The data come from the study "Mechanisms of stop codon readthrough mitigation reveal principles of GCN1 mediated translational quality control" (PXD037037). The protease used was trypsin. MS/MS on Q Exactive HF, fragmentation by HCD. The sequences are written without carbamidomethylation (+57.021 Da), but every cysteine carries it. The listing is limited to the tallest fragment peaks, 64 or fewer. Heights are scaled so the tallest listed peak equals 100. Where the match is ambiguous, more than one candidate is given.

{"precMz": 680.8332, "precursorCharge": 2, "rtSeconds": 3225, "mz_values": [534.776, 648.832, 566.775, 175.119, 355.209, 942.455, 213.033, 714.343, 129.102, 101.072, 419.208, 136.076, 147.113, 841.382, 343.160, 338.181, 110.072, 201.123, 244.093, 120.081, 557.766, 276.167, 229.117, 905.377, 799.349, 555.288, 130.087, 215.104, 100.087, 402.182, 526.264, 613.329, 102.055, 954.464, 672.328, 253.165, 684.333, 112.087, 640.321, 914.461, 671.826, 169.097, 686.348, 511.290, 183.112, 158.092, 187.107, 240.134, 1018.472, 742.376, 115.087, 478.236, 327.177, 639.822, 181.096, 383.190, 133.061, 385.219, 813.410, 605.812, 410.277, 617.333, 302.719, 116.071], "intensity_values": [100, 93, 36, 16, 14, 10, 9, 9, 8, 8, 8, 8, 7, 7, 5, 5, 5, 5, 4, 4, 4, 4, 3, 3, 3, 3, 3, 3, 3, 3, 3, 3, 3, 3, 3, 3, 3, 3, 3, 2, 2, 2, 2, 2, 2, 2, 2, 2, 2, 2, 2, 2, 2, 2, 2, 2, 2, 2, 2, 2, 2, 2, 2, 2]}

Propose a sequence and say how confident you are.
- LDLRDEAEPM[Oxidation]R (almost certain, 99%)

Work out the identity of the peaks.
ion	m/z
immonium E	102.055
immonium R-NH3	112.087
y1-NH3	158.092
y1	175.119
a2	201.123
b2	229.117
y3-CH4SO	355.209
internal DLR	385.219
y3-NH3	402.182
y3	419.208
y9-CH4SO²⁺	534.776
y5-CH4SO	555.288
y9-H2O²⁺	557.766
y9²⁺	566.775
b5	613.329
precursor-CH4SO²⁺	648.832
precursor-H2O²⁺	671.826
precursor-H2O²⁺ isotope	672.328
y6-CH4SO	684.333
b6	742.376
b7	813.410
a8	914.461
b8	942.455